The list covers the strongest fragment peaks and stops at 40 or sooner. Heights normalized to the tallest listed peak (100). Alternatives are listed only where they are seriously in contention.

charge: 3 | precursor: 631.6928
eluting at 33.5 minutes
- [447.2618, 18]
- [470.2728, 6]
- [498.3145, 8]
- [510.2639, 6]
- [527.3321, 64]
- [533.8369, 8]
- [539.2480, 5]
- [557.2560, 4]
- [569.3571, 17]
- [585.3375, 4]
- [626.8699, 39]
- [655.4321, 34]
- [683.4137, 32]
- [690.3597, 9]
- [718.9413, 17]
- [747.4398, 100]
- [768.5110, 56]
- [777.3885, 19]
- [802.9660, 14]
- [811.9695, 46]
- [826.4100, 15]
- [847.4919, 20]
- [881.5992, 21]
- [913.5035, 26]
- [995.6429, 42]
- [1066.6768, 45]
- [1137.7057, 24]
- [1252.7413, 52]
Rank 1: AGAAEGAIDAANILKPALAR
Chance of being right: 99%
Modifications: none | Monoisotopic mass: 1892.0480 Da | Precursor error: +4.5 ppm | Observed mass: 1892.057 Da | Peptide ends: one end was not made by the enzyme | Residues whose order the peaks leave open: A1-A3, P16-R20
Marked peaks: 498.3145 y9++ | 527.3321 y5+ | 533.8369 y10++ | 569.3571 y11++ | 626.8699 y12++ | 655.4321 y6+ | 683.4137 y13++ | 718.9413 y14++ | 747.4398 y15++ | 768.5110 y7+ | 802.9660 y16-H2O++ | 811.9695 y16++ | 847.4919 y17++ | 881.5992 y8+ | 995.6429 y9+ | 1066.6768 y10+ | 1137.7057 y11+ | 1252.7413 y12+

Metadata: Species sampled: Arabidopsis thaliana. Recorded for this sample: material: rosette leaf, StrepTactin affinity eluate. The peptides result from digestion with trypsin. Instrument used: Q Exactive.